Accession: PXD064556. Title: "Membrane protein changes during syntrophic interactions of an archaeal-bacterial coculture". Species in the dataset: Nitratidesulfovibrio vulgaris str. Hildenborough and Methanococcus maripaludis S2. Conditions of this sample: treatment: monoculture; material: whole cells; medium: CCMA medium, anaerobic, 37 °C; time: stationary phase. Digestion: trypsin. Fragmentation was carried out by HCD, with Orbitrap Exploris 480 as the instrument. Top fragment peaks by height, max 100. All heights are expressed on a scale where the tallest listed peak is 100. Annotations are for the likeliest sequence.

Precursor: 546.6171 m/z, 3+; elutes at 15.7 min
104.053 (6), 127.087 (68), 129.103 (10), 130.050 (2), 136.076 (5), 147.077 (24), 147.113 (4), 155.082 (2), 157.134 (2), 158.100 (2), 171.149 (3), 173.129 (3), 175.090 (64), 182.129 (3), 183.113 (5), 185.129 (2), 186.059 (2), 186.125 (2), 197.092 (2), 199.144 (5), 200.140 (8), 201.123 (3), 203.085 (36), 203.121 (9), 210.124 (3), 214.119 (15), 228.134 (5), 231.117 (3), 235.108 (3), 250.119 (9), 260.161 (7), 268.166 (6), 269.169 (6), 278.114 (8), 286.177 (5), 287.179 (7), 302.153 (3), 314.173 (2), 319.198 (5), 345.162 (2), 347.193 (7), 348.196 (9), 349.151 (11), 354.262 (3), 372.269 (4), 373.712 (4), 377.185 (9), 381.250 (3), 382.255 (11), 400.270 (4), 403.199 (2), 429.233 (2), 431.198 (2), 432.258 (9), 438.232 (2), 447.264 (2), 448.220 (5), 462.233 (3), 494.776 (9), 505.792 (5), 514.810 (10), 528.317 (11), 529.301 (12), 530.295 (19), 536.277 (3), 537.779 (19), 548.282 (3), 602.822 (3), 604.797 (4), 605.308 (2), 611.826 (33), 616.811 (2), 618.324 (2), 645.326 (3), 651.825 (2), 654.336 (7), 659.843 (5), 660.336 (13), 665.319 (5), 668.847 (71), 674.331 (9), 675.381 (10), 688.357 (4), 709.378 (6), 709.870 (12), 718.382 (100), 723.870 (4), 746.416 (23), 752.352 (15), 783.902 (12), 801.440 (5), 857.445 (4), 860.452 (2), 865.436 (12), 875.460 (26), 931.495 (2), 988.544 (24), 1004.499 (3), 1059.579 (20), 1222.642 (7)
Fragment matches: immonium M (104.053), y1-H2O (129.103), immonium Y (136.076), y1 (147.113), internal-AL-CO (157.134), a2 (175.090), internal-AL (185.129), internal-VN-CO (186.125), internal-AK (200.140), b2 (203.085), internal-MV-CO (203.121), internal-VN (214.119), internal-MV (231.117), internal-YA (235.108), internal-NY-CO (250.119), internal-NY (278.114), b3 (302.153), internal-ALE (314.173), internal-MVN (345.162), internal-NYA (349.151), y6^2 (373.712), internal-VNY (377.185), y7-H2O^2 (429.233), y3 (432.258), y7^2 (438.232), internal-VNYA (448.220), internal-NYAL (462.233), y8^2 (494.776), y9^2 (530.295), y10-H2O^2 (602.822), y10^2 (611.826), y11-H2O^2 (659.843), y11-NH3^2 (660.336), y11^2 (668.847), y5 (675.381), y12-H2O^2 (709.378), y12-NH3^2 (709.870), y12^2 (718.382), y6 (746.416), y13^2 (783.902), y7-H2O (857.445), y7 (875.460), y8 (988.544), y9 (1059.579), y10 (1222.642)
Putative peptide: AMVNYALEAKDREK
Estimated confidence: 99%
Lower-ranked matches: none close
Modified residues: none | Elemental formula: C70H116N20O23S | Precursor mass error: +3.2 ppm | Cleavages seen: 11 of 13 | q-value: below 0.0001 | Measured neutral mass: 1636.829 Da | Order not shown by the fragments: K10-D11, R12-E13